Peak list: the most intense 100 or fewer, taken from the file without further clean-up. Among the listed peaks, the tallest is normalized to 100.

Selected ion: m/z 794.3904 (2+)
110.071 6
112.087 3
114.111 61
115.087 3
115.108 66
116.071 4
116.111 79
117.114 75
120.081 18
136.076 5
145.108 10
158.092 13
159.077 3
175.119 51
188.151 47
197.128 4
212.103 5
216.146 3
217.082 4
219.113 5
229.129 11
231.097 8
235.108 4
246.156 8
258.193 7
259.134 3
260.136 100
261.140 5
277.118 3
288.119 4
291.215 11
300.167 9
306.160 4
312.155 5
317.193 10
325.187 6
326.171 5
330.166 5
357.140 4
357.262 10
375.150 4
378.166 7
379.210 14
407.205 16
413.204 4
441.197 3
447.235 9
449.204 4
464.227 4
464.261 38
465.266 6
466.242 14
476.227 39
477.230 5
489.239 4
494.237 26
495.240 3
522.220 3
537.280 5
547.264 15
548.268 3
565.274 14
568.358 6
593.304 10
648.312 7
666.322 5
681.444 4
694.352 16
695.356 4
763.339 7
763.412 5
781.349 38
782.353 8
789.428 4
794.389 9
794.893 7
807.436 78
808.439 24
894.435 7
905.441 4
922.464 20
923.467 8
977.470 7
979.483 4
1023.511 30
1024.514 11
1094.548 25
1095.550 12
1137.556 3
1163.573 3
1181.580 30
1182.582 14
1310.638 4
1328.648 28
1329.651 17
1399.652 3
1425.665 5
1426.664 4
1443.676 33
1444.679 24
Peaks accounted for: 175.119 (y1) | 246.156 (y2) | 317.193 (y3) | 464.261 (y4) | 593.304 (y5) | 694.352 (y6) | 807.436 (y7) | 922.464 (y8) | 1023.511 (y9) | 1094.548 (y10) | 1181.580 (y11) | 1328.648 (y12) | 260.136 (b1) | 407.205 (b2) | 494.237 (b3) | 565.274 (b4) | 666.322 (b5) | 781.349 (b6) | 894.435 (b7) | 158.092 (y1-NH3) | 229.129 (y2-NH3) | 300.167 (y3-NH3) | 447.235 (y4-NH3) | 789.428 (y7-H2O) | 905.441 (y8-NH3) | 1163.573 (y11-H2O) | 1310.638 (y12-H2O) | 476.227 (b3-H2O) | 547.264 (b4-H2O) | 648.312 (b5-H2O) | 763.339 (b6-H2O) | 977.470 (b8-H2O) | 379.210 (a2) | 466.242 (a3) | 537.280 (a4) | 794.389 (parent²⁺) | 159.077 (internal SA) | 217.082 (internal TD) | 219.113 (internal FA) | 231.097 (internal TE) | 235.108 (internal FS) | 277.118 (internal EF) | 288.119 (internal ATD) | 312.155 (internal TDL-H2O) | 330.166 (internal TDL) | 375.150 (internal SATD) | 378.166 (internal TEF) | 449.204 (internal TEFA) | 112.087 (immonium R-NH3) | 120.081 (immonium F) | 145.108 (tag ion) | 114.111 (tag reporter) | 115.108 (tag reporter) | 116.111 (tag reporter) | 117.114 (tag reporter) | 261.140 (b1 13C) | 465.266 (y4 13C) | 477.230 (b3-H2O 13C) | 495.240 (b3 13C) | 548.268 (b4-H2O 13C) | 695.356 (y6 13C) | 782.353 (b6 13C) | 794.893 (parent²⁺ 13C) | 808.439 (y7 13C) | 923.467 (y8 13C) | 1024.514 (y9 13C) | 1095.550 (y10 13C) | 1182.582 (y11 13C) | 1329.651 (y12 13C)
ID: (itraq4)-DFSATDLTEFAAR
Estimated probability: 99%
PTMs: an iTRAQ 4-plex tag on the N-terminus; Elemental formula: C67[13C]3H106N17[15N]O24; Bonds covered: 12 of 12; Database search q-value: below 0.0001; Observed mass: 1586.766 Da

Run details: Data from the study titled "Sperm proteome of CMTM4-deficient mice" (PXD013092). Source organism: Mus musculus. The sample: material: sperm; itraq mix: Cmtm4 knockout and wild type. Protease used: trypsin. Analysis was carried out on Q Exactive.